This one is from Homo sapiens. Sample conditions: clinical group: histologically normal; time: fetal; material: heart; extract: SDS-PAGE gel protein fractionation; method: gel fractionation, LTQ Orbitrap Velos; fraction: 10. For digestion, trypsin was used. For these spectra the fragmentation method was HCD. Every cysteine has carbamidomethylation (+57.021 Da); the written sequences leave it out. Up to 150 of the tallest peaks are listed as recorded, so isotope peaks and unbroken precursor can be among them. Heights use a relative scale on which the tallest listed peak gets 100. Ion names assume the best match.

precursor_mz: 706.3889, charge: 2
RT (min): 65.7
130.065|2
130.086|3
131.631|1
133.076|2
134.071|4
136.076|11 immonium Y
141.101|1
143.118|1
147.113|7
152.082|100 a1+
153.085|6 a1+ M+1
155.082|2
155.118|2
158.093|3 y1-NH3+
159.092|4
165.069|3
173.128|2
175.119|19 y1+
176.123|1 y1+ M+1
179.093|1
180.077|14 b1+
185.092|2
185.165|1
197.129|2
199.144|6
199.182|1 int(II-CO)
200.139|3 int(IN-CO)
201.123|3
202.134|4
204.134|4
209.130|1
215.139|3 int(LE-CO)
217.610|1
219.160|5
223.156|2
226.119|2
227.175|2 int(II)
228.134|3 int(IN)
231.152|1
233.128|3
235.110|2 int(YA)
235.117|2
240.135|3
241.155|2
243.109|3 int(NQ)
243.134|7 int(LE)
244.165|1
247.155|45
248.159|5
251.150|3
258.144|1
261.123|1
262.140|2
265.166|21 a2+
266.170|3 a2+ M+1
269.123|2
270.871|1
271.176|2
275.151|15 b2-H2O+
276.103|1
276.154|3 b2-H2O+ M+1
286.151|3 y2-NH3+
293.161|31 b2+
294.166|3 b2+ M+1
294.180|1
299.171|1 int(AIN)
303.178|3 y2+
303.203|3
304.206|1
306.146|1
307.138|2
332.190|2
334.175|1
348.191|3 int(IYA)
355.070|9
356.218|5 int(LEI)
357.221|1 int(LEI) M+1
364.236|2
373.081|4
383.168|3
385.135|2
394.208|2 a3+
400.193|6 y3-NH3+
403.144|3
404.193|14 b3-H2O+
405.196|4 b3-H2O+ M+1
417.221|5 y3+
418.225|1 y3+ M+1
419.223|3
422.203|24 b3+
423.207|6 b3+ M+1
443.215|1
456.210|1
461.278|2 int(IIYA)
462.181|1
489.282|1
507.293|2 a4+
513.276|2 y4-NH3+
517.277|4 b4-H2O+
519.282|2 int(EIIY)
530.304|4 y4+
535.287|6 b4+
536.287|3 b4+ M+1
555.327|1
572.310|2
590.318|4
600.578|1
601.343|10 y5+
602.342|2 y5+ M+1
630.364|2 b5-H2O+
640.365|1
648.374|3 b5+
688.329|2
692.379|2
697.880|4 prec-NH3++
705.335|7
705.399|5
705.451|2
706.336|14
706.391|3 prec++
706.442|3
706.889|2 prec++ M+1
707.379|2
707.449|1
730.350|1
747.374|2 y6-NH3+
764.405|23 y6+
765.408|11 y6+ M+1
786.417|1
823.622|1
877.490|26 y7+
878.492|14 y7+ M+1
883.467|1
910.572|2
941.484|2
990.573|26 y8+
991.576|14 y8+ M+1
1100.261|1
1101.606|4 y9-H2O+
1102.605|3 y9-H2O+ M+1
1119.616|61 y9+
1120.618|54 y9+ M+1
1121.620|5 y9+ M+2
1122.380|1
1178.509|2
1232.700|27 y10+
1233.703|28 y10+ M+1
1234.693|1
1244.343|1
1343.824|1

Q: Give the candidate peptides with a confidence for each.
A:
1) (ac)-HLEIIYAINQR (confident)

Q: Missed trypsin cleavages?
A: It has none.

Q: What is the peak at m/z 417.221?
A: That peak, m/z 417.221, is y3+: the last 3 residues (NQR), charge 1+.

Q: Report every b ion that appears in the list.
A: b1, b2, b3, b4 and b5.